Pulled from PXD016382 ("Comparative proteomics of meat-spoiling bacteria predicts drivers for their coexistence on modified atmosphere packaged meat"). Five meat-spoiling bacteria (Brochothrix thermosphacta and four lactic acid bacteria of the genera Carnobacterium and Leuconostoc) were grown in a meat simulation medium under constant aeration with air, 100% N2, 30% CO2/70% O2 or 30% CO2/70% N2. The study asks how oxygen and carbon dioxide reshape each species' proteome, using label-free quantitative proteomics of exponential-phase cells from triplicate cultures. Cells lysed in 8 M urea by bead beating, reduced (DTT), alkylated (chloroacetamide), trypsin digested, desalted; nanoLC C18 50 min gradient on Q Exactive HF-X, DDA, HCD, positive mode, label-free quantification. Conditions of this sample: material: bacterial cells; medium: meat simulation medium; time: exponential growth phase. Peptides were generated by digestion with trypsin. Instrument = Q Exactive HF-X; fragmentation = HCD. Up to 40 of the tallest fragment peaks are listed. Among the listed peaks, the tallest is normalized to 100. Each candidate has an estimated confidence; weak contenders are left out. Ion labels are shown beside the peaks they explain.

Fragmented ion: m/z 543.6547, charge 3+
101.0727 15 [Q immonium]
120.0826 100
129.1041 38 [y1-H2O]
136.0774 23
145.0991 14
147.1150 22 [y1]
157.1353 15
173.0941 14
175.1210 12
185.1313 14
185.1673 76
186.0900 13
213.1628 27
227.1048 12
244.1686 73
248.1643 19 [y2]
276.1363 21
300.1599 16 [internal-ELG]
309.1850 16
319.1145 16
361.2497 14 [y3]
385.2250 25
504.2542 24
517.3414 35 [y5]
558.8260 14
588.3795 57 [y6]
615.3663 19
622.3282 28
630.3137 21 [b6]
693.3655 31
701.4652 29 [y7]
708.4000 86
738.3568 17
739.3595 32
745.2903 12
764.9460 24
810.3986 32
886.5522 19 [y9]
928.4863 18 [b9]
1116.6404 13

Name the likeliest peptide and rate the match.
AKETAELGQLAGVITK [99%]

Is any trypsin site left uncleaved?
1 altogether: after K2.

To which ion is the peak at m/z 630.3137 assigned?
The peak at m/z 630.3137 is assigned to b6, which represents the first 6 residues (AKETAE), charge 1+.

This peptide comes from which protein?
Putative hemin transport system permease protein HrtB (RAK27_12805, A0AAW9K1C8, Carnobacterium maltaromaticum), residues 80 to 95.